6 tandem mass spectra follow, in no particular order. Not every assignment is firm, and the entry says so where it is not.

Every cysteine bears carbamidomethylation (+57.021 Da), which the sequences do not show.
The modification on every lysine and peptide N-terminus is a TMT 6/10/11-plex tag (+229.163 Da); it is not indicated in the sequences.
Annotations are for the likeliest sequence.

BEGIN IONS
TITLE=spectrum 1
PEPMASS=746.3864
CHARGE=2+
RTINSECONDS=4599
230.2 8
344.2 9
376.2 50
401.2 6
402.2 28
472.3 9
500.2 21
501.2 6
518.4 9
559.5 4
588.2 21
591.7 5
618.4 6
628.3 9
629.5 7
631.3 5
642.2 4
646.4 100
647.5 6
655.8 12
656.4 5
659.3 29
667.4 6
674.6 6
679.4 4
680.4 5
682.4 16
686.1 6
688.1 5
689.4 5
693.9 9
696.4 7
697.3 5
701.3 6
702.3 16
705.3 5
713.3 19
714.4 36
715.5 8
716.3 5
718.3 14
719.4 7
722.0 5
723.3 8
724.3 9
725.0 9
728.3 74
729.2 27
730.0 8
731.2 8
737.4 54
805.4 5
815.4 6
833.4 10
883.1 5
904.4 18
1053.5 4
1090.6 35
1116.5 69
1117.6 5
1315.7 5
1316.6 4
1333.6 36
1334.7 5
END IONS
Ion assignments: 376.2 = y_1 +K | 659.3 = y_4 +PAD | 904.4 = y_7 +GTS | 1090.6 = y_9 +GE | 402.2 = b_2 +GD | 588.2 = b_4 +GE | 833.4 = b_7 +GTS | 1116.5 = b_10 +PAD | 642.2 = y_4-17 | 628.3 = b_5-17 | 728.3 = b_6-18 | 815.4 = b_7-18 | 718.3 = a_6 | 805.4 = a_7 | 737.4 = parent-18^2 | 729.2 = b_6-18+i | 1117.6 = b_10+i
ID: GDGEGTSPADK
Reliability: tentative

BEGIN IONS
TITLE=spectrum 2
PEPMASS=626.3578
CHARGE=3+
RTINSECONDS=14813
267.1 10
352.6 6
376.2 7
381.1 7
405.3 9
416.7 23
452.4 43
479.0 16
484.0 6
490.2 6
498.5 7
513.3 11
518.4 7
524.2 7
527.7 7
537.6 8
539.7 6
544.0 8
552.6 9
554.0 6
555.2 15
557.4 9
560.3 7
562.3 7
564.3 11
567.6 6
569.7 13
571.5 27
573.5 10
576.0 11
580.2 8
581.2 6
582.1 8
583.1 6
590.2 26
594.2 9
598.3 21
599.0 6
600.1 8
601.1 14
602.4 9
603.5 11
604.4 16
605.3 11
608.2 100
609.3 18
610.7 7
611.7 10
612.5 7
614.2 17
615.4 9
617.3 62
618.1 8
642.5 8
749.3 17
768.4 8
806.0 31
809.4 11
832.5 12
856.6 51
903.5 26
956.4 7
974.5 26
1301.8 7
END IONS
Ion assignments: 267.1 = y_2 +TF | 974.5 = y_9 | 490.2 = b_2 +LM[Oxidation] | 603.5 = b_3 +I | 832.5 = b_6 +TGA | 903.5 = b_7 +A | 452.4 = b_7^2 | 557.4 = b_9^2 +PI | 601.1 = b_10^2 +S | 1301.8 = b_11 +T | 749.3 = b_13^2 +PV | 806.0 = b_14^2 +L | 856.6 = b_15^2 +T | 956.4 = y_9-18 | 642.5 = b_11-18^2
ID: LM[Oxidation]ITGAAPISTPVLTF
Reliability: good

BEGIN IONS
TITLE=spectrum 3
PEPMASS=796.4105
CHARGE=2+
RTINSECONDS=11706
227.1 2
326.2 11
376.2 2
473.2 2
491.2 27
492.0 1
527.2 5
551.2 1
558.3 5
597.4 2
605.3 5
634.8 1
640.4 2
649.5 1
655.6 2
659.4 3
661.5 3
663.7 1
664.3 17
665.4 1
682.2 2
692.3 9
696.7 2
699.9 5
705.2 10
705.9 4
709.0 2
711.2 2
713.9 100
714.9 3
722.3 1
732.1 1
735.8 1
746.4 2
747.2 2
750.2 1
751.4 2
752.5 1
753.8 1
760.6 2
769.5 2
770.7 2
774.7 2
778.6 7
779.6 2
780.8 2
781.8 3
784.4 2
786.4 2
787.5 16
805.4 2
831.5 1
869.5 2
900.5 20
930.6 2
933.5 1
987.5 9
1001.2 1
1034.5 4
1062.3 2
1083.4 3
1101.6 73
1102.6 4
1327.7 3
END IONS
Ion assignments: 491.2 = y_4 | 605.3 = y_5 +N | 692.3 = y_6 +S | 1034.5 = y_10 | 558.3 = b_3 +NDV | 659.4 = b_4 +T | 900.5 = b_7 +GAL | 987.5 = b_8 +S | 1101.6 = b_9 +N | 1327.7 = b_11 +PE | 1083.4 = b_9-18 | 1102.6 = b_9+i
ID: NDVTGALSNPEVF
Reliability: firm

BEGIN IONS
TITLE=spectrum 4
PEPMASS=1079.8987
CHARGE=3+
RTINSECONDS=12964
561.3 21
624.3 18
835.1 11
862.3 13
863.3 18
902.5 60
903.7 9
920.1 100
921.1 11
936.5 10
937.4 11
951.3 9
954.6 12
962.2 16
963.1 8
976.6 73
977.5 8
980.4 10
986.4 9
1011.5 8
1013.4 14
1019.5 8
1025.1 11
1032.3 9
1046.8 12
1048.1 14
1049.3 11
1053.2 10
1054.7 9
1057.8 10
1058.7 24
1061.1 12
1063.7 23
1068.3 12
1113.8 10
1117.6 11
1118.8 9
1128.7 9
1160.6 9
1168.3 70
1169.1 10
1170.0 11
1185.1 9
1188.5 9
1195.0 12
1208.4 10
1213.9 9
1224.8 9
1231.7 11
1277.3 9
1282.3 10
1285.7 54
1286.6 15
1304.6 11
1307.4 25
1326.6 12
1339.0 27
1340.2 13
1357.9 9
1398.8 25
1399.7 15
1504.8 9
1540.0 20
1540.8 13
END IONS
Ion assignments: 624.3 = y_3 +TFK | 954.6 = y_6 +SQD | 1117.6 = y_7 +Y | 1188.5 = y_8 +A | 1285.7 = y_9 +P | 1398.8 = y_10 +I | 1168.3 = y_16^2 | 1282.3 = y_18^2 +LD | 1339.0 = y_19^2 +I | 561.3 = b_3 +SED | 902.5 = b_6 +ILD | 920.1 = b_12^2 | 976.6 = b_13^2 +I | 1025.1 = b_14^2 +P | 1307.4 = b_19^2 | 1357.9 = b_20^2 +T | 936.5 = y_6-18 or y_12^2 | 1118.8 = y_7+i | 1286.6 = y_9+i | 1399.7 = y_10+i
ID: SEDILDYGPFKDIPAYSQDTFK selected as M+1
Reliability: firm

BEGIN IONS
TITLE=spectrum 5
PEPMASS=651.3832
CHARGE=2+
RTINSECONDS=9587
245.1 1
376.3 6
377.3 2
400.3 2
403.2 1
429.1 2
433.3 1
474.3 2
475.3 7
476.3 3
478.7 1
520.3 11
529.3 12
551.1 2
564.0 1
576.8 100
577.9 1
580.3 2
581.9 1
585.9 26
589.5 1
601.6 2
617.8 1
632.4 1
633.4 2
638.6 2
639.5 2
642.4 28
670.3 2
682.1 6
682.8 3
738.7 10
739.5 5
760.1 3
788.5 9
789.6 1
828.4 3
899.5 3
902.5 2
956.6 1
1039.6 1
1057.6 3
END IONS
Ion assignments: 403.2 = y_4 | 474.3 = y_5 +A | 902.5 = y_10 | 400.3 = b_2 +AV | 828.4 = b_7 | 899.5 = b_8 +A | 956.6 = b_9 +G | 1057.6 = b_10 +T | 1039.6 = b_10-18
ID: AVAQAGTAGTLL
Reliability: good

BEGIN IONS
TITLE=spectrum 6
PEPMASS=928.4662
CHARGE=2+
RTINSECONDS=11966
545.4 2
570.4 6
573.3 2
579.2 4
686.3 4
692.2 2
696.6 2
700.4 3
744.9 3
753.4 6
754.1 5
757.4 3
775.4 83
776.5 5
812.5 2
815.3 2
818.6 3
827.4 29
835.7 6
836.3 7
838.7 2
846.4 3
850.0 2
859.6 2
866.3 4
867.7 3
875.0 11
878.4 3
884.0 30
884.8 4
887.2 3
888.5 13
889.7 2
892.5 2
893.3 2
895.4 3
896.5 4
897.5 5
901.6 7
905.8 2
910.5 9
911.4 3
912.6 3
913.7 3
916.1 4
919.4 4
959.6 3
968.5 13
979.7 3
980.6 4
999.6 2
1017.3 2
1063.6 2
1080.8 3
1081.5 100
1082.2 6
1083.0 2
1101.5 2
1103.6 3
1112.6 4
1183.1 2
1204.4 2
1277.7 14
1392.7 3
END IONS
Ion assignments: 579.2 = y_6 | 775.4 = y_8 +PV | 888.5 = y_9 +L | 959.6 = y_10 +A | 1103.6 = y_12 +GS | 753.4 = b_5 | 897.5 = b_7 +GS | 968.5 = b_8 +A | 1081.5 = b_9 +L | 1277.7 = b_11 +PV | 1392.7 = b_12 +D | 757.4 = y_8-18 | 1063.6 = b_9-18 | 776.5 = y_8+i
ID: SSM[Oxidation]TTGSALPVDGGFLA
Reliability: good

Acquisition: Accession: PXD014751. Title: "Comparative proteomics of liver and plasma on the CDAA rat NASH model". Biological source: Rattus norvegicus. Sample details: strain: Han Wistar (RjHan:WI); time: 12 weeks on diet; diet: CDAA and CSAA animals mixed in one TMT plex. Protease: trypsin. Data were collected with CID fragmentation on Orbitrap Fusion Lumos. The fragment scans are low resolution (about ±0.5 m/z).